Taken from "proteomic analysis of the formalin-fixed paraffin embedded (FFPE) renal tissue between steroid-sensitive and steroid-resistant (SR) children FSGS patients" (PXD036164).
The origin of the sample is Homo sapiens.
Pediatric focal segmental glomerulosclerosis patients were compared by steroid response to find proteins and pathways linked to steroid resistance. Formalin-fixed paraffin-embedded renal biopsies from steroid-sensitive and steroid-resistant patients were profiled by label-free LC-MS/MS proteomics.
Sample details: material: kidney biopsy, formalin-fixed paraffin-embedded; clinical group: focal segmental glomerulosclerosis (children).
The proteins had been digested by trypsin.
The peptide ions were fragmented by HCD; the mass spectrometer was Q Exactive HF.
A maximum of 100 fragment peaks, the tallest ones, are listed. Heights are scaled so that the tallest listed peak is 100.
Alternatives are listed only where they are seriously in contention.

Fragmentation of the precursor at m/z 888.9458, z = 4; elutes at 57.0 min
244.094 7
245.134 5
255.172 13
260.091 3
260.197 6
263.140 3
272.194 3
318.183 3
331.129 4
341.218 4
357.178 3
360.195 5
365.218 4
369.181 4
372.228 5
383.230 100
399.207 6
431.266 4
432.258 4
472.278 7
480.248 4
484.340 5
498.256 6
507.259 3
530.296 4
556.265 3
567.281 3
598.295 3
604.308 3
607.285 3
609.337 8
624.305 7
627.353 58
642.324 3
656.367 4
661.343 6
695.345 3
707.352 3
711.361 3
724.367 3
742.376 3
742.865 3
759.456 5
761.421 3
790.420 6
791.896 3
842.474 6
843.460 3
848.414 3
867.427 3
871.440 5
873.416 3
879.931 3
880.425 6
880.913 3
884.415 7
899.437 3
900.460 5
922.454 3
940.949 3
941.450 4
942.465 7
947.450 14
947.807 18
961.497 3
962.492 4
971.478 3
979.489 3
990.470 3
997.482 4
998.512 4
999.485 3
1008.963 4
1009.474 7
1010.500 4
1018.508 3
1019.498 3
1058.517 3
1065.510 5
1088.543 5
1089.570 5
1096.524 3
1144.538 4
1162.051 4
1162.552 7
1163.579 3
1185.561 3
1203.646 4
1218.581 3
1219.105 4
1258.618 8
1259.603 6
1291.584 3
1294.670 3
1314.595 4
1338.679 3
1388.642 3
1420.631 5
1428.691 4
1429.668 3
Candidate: [+27.9949]-LLQDSGAPDGTLNIIHGQHEAVNFIC[+57.0215]DHPDIK
Estimated probability: 35%
Alternatives: something else, probability 65%
Precursor neutral mass: 3551.754 Da
Ion assignments: 255.172 b2+, 260.197 y2+, 341.218 internal-LNI, 357.178 internal-LQD, 365.218 b3-H2O+, 383.230 b3+, 472.278 y4+, 480.248 b4-H2O+, 498.256 b4+, 567.281 b5-H2O+, 609.337 y5+, 624.305 b6-H2O+, 695.345 b7-H2O+, 724.367 y6+, 884.415 p-H2O++++, 947.450 y25+++, 997.482 y8+, 998.512 b19++, 1008.963 y17++, 1065.510 y18++, 1144.538 y9+, 1428.691 y12+